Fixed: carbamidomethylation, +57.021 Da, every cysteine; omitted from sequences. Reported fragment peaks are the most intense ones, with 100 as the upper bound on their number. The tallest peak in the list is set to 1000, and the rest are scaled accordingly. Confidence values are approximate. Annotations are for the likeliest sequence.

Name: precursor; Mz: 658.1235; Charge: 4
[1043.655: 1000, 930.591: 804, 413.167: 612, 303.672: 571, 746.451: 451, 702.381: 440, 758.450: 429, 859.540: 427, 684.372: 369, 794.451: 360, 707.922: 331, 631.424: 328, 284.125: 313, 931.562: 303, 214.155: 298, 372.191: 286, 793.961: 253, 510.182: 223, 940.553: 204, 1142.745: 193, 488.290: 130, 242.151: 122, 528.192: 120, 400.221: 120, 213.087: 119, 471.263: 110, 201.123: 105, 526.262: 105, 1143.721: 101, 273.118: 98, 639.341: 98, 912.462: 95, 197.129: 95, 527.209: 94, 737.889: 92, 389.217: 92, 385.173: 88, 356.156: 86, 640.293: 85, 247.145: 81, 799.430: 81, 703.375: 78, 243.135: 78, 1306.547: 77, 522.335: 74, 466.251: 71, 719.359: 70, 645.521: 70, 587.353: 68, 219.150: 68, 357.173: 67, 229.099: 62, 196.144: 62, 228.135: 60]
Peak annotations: y5+ 631.424, y6+ +D 746.451, y7+ +I 859.540, y8+ +A 930.591, y9+ +L 1043.655, y9++ 522.335, y10+ +V 1142.745, y14++ 707.922, y15++ +T 758.450, y16++ +A 793.961, b2+ +QI 242.151, b3+ +F 389.217, b4+ +V 488.290, b5+ +V 587.353, b6+ +D 702.381, b7+ +P 799.430, b3-NH3+ 372.191, b4-NH3+ 471.263, b6-H2O+ 684.372, b8-H2O+ 912.462, a2+ 214.155, SL internal 201.123, DP internal 213.087, FV-CO internal 219.150, PM internal 229.099, FV internal 247.145, GGSA internal 273.118
Top hit: QIFVVDPMLATGGSAVLAIDSLKKR (confident, 99%)
Molecular formula: C118H201N31O34S
Precursor mass error: -0.9 ppm
Backbone bonds with an ion: 15 of 24
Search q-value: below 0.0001

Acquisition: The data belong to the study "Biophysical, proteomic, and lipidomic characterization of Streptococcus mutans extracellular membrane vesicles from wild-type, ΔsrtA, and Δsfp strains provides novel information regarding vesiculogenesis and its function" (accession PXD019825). Species sampled: Streptococcus mutans serotype C. Conditions of this sample: material: cytoplasmic membrane; medium: Terleckyj defined medium; genotype: wild type. Proteolysis was carried out with trypsin. Instrument of acquisition: Q Exactive HF.